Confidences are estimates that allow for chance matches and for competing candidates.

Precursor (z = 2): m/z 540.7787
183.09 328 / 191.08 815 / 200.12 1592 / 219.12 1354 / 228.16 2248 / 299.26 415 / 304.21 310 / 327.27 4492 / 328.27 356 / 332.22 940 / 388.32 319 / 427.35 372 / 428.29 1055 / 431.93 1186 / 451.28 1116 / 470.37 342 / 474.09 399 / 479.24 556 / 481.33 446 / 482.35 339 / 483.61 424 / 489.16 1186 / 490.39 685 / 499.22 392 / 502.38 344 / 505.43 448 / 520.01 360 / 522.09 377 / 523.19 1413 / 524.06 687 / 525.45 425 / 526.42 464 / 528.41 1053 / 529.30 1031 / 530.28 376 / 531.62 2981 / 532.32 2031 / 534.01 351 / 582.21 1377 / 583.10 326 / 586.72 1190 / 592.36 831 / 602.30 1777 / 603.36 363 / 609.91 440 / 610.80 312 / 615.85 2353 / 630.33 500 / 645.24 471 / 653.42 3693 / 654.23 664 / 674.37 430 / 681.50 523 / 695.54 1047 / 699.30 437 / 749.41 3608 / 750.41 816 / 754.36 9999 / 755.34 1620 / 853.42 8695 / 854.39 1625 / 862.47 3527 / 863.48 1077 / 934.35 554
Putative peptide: NLVTAMFER
Conf.: 99%
Elemental formula: C47H77N13O14S
Calculated monoisotopic mass: 1079.5434 Da
Precursor mass error: -0.5 ppm
Explained intensity: 58%
Backbone bonds with an ion: 6 of 8
Assignments: a2 200.12 | b2 228.16 | a3 299.26 | y2 304.21 | b3 327.27 | y7^2+ 427.35 | b4 428.29 | y3 451.28 | b5-18 481.33 | b5 499.22 | precursor-18^2+ 531.62 | y4 582.21 | y4 isotope 583.10 | b6 630.33 | y5 653.42 | y5 isotope 654.23 | a7 749.41 | y6 754.36 | y6 isotope 755.34 | y7 853.42 | y7 isotope 854.39

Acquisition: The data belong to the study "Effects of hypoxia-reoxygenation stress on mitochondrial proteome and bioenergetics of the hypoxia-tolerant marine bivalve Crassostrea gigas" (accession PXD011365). This sample is of Magallana gigas origin. Peptides were generated by digestion with trypsin. Fragment m/z values are accurate only to about 0.5.